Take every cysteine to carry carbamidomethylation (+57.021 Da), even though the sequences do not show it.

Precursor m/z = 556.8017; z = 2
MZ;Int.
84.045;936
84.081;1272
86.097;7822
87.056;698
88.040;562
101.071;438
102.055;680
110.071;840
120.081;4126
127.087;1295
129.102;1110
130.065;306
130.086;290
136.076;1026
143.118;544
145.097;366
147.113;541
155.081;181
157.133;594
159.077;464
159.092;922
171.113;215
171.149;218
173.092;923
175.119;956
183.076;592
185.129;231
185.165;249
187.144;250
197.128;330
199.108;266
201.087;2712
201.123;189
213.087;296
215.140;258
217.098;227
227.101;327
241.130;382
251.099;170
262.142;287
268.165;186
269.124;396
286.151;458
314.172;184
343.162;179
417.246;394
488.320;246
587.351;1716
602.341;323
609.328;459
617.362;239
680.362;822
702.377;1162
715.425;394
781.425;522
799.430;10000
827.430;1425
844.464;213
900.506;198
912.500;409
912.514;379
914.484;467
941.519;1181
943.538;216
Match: EALPDGLLER
Assignment confidence: 99%
Theoretical neutral mass: 1111.5873 Da; Share of listed intensity explained: 57%; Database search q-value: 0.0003; Neutral mass: 1111.589 Da; Order not fixed by the main ion series: E1-A2, G6-L7, L8-E9
Interpreted peaks:
ion	m/z
y7	799.430
immonium L/I	86.097
b2	201.087
y5	587.351
y6	702.377
y1	175.119
immonium E-18	84.045
a2	173.092
a1	102.055
int(AL-28)	157.133
b2-18	183.076
immonium D	88.040
int(GL-28)	143.118
y7-18	781.425
y2-18	286.151
y3	417.246
y8	912.514
int(PD)	213.087
int(AL)	185.129
int(GL)	171.113
b3	314.172

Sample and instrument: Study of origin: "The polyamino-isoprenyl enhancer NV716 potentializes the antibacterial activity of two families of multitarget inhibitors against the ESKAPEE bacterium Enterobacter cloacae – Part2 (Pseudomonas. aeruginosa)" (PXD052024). The sample was obtained from Pseudomonas aeruginosa BWHPSA046. Target proteins of the cyclophostin/cyclipostin analog inhibitor probe CyC32yne were captured from a total lysate of Pseudomonas aeruginosa PAO1 by click-chemistry activity-based protein profiling. Probe-treated lysate was compared with a DMSO control lysate by label-free proteomics. Conditions of this sample: strain: PAO1; material: total cell lysate; extract: streptavidin enrichment of desthiobiotin-clicked proteins. Digestion protease: trypsin. MS/MS acquired on Q Exactive Plus. The peak lists were processed by MaxQuant, which moves fragments of known charge to their 1+ m/z.